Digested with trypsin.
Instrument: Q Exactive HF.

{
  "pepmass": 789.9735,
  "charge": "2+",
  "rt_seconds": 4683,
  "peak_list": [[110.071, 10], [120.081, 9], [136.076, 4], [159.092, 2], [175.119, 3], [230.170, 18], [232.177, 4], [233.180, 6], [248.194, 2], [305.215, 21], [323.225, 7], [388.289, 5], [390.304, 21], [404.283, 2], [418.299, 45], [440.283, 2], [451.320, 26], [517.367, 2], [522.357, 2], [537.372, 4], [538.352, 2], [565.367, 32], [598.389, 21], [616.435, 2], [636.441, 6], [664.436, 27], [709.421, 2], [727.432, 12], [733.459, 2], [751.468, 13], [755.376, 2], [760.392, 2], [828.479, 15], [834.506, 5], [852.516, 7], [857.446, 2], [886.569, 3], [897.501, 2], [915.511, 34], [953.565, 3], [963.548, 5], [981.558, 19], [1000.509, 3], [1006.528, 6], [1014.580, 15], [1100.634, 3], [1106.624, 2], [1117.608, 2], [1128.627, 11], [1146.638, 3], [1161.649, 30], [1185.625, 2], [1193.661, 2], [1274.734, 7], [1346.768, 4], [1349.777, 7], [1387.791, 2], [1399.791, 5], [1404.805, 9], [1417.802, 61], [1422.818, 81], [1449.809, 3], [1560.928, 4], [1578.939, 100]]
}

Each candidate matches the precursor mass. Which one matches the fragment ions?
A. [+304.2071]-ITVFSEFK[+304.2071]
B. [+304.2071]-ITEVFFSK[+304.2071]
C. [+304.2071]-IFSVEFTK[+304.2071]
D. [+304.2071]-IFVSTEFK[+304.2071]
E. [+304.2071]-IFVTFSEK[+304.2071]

Option D.

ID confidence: 99%
Interpreted peaks: 120.081 = imm(F); 305.215 = intact tag; 390.304 = a1; 418.299 = b1; 451.320 = y1; 537.372 = a2; 565.367 = b2; 598.389 = y2; 636.441 = a3; 664.436 = b3; 709.421 = y3-H2O; 727.432 = y3; 733.459 = b4-H2O; 751.468 = b4; 828.479 = y4; 834.506 = b5-H2O; 852.516 = b5; 897.501 = y5-H2O; 915.511 = y5; 953.565 = a6; 963.548 = b6-H2O; 981.558 = b6; 1014.580 = y6; 1100.634 = a7; 1128.627 = b7; 1161.649 = y7; 1578.939 = prec